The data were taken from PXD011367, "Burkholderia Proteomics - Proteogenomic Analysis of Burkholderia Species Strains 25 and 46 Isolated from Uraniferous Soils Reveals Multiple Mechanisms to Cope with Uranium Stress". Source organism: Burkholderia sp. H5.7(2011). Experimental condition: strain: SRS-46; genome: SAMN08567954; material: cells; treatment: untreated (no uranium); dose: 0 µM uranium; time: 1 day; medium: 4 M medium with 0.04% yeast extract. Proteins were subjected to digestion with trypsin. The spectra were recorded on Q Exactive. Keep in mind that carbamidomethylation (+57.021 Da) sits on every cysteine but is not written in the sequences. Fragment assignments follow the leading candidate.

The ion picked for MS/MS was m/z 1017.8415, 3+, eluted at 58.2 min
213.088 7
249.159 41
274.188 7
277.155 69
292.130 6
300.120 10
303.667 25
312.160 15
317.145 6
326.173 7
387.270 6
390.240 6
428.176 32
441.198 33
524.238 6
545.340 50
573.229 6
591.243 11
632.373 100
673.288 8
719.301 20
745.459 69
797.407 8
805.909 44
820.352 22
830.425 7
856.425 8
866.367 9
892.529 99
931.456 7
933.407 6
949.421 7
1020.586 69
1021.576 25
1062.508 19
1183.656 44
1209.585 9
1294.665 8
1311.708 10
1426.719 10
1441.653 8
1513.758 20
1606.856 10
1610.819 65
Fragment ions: 274.188 is y2 +VR, 387.270 is y3 +I, 545.340 is y5 +GT, 632.373 is y6 +S, 745.459 is y7 +I, 892.529 is y8 +F, 1020.586 is y9 +Q, 1183.656 is y10 +Y, 1311.708 is y11 +Q, 1426.719 is y12 +D, 1513.758 is y13 +S, 1610.819 is y14 +P, 805.909 is y14++, 856.425 is y15++ +T, 277.155 is b2 +YL, 390.240 is b3 +L, 830.425 is b7, 1062.508 is b9 +TM, 1209.585 is b10 +F, 1441.653 is b12 +MT, 1294.665 is y11-NH3, 797.407 is y14-NH3++, 249.159 is a2, 213.088 is internal-PD, 292.130 is internal-QY, 300.120 is internal-PSD, 326.173 is internal-LPD, 428.176 is internal-PSDQ, 441.198 is internal-PDVE, 591.243 is internal-PSDQY, 673.288 is internal-PDVETM, 719.301 is internal-PSDQYQ
Interpretation: YLLPDVETMFMTPSDQYQFISGTIVR, 99%
Modified residues: none; Chemical formula: C139H211N31O42S2; Theoretical neutral mass: 3050.4769 Da; Precursor mass error: +8.4 ppm; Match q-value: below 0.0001; Observed mass: 3050.503 Da; Order taken from the database: Y1-L2, P4-E7, T8-M9, G22-T23, V25-R26